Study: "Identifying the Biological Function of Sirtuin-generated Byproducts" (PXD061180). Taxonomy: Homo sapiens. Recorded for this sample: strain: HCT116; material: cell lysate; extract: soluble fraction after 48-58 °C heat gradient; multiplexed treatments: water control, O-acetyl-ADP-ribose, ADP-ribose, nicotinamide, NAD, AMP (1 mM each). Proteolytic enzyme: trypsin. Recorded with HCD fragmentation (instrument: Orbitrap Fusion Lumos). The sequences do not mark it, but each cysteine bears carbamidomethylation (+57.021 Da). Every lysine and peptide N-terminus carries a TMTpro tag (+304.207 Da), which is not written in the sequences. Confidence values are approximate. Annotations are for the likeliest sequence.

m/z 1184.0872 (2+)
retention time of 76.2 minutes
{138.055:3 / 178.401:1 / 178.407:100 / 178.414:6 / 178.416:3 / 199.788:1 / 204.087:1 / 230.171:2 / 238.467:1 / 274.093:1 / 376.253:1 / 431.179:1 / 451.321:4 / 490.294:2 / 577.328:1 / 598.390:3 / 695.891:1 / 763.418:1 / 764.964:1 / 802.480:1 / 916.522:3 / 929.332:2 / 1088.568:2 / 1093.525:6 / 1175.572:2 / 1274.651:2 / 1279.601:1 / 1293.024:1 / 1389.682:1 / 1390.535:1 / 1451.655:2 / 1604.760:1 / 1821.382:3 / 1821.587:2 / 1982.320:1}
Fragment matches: 451.321: y1 +K; 598.390: y2 +F; 802.480: y4 +GF; 916.522: y5 +N; 1088.568: y7 +GD; 1274.651: y8 +W; 1389.682: y9 +D; 1604.760: y11 +NT; 376.253: b1 +A; 490.294: b2 +N; 577.328: b3 +S; 1093.525: b7; 1279.601: b8 +W; 1451.655: b10 +GD; 1175.572: precursor-NH3^2+
Best candidate: ANSWNTDWGDNGFFK (secure)
Modified residues: only the fixed ones; Elemental formula: C96[13C]14H153N23[15N]4O31; Theoretical neutral mass: 2366.1577 Da; Error: +0.9 ppm; Share of listed intensity explained: 20%; Species: Homo sapiens; Order taken from the database: N5-T6, G9-D10, G12-F13